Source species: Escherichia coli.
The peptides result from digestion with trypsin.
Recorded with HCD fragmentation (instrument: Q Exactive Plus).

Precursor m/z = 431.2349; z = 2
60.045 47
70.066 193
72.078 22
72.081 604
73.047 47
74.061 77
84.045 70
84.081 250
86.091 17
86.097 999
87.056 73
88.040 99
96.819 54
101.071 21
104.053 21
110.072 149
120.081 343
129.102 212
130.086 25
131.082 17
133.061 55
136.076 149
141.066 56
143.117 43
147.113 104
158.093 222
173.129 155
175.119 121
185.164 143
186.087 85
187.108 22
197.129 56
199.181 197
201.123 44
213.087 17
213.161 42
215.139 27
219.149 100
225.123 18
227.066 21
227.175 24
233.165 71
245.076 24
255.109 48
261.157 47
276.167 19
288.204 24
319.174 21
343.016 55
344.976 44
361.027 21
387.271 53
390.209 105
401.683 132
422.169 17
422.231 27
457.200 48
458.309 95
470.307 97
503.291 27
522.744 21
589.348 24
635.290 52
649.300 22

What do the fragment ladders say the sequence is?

Precursor: m/z 431.2349; charge: 2+; neutral mass: 860.455 Da.

y series read C-terminus first; origin at water plus a proton (19.018):
y1 175.119: +156.101 = R
y2 288.204: +113.085 = L/I
y3 387.271: +99.067 = V
y4 458.309: +71.038 = A
y5 589.348: +131.039 = M
The whole peptide (MH+) lies 272.11 above the last y ion, matching an open gap

Partial sequence: [272.11 Da]MAVLR. L = Leu or Ile.

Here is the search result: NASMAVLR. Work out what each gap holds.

Gap 272.11 -> NAS (272.112)
The whole peptide comes to 860.454 Da, against 860.455 measured.

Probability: 0.99
Peak labels:
- Imm-S, 60.045
- Imm-V, 72.081
- Imm-L/I, 86.097
- a1, 87.056
- Imm-M, 104.053
- a2, 158.093
- y1, 175.119
- b2, 186.087
- b3-H2O, 255.109
- y2, 288.204
- y3, 387.271
- prec-H2O++, 422.231
- y4, 458.309
- y5, 589.348